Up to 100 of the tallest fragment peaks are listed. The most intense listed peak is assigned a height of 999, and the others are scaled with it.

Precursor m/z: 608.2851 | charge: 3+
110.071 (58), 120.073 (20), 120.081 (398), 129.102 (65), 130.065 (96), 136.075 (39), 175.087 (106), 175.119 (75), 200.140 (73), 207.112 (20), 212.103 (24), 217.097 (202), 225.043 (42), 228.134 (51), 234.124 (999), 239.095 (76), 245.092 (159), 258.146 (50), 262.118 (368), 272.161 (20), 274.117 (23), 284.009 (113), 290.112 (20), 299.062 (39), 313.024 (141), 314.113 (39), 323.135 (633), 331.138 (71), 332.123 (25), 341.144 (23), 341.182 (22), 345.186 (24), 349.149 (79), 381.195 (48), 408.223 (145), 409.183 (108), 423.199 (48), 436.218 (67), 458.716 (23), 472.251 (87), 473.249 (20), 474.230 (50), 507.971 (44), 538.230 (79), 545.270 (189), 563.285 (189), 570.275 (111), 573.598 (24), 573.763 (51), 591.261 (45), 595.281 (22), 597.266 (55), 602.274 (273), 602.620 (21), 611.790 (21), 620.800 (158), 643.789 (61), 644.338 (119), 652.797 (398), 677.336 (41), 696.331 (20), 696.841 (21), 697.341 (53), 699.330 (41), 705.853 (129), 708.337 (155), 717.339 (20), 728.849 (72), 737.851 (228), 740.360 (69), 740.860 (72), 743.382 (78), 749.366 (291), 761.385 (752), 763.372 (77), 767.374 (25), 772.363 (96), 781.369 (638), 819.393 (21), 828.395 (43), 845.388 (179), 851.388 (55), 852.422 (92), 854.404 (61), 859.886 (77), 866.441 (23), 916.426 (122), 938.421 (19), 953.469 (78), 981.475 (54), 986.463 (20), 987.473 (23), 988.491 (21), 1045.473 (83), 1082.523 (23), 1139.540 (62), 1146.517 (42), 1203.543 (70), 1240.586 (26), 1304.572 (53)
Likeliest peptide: NFSGLTGTEAHVAESM[+15.9949]R (99%)
Modifications: oxidation on M16
Taxon: Homo sapiens
Neutral mass: 1821.833 Da
Ions assigned: 175.119 -> y1, 409.183 -> y3, 538.230 -> y4, 708.337 -> y6, 845.388 -> y7, 423.199 -> y7++, 916.426 -> y8, 458.716 -> y8++, 1045.473 -> y9, 1146.517 -> y10, 573.763 -> y10++, 1203.543 -> y11, 602.274 -> y11++, 1304.572 -> y12, 652.797 -> y12++, 737.851 -> y14++, 781.369 -> y15++, 262.118 -> b2, 349.149 -> b3, 345.186 -> y3-CH4SO, 474.230 -> y4-CH4SO, 545.270 -> y5-CH4SO, 591.261 -> y5-H2O, 644.338 -> y6-CH4SO, 981.475 -> y9-CH4SO, 1082.523 -> y10-CH4SO, 1139.540 -> y11-CH4SO, 570.275 -> y11-CH4SO++, 1240.586 -> y12-CH4SO, 620.800 -> y12-CH4SO++, 643.789 -> y12-H2O++, 705.853 -> y14-CH4SO++, 728.849 -> y14-H2O++, 749.366 -> y15-CH4SO++, 772.363 -> y15-H2O++, 245.092 -> b2-NH3, 331.138 -> b3-H2O, 332.123 -> b3-NH3, 234.124 -> a2, 258.146 -> internal SGL, 272.161 -> internal GLT, 110.071 -> imm(H), 120.081 -> imm(F)

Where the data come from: In terms of species, the sample is from Homo sapiens. Digestion enzyme: trypsin. The experiment used HCD for fragmentation.